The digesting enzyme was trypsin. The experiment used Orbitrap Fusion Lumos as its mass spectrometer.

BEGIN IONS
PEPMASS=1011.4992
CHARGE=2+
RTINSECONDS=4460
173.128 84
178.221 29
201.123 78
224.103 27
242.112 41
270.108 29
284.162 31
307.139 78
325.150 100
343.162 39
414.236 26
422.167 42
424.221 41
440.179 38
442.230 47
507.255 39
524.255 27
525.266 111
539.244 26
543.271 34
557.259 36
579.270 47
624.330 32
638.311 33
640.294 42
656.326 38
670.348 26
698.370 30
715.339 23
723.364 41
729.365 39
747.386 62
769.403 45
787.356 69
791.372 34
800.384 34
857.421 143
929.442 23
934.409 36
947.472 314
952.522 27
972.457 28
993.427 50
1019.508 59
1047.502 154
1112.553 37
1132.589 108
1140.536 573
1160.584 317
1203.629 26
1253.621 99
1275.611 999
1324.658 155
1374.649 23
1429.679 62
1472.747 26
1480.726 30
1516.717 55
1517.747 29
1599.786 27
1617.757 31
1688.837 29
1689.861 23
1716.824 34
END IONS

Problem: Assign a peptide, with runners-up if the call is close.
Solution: YC[+57.0215]VRPNSGIIDPGSTVTVS (confident, 99%)

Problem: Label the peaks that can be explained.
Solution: b11 at 1275.61 | b10 at 1160.58 | b9 at 1047.50 | a10 at 1132.59 | y8 at 747.39 | b13 at 1429.68 | a9 at 1019.51 | b14 at 1516.72 | int. PGSTV at 442.23 | b4 at 579.27 | int. PGS at 242.11 | int. PGST at 343.16 | y8-H2O at 729.37 | b8 at 934.41 | b15-H2O²⁺ at 800.38 | int. PGSTVT at 543.27 | b16 at 1716.82 | b11²⁺ at 638.31 | b15 at 1617.76 | int. DPG at 270.11 | a16 at 1688.84 | int. PGS-H2O at 224.10 | b9²⁺ at 524.26 | b13²⁺ at 715.34

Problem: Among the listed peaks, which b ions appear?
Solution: b4, b8, b9, b10, b11, b13, b14, b15 and b16.

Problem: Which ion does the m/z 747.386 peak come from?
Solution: m/z 747.386: y8, the last 8 residues (PGSTVTVS), charge 1+.

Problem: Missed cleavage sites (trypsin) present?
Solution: Zero missed sites.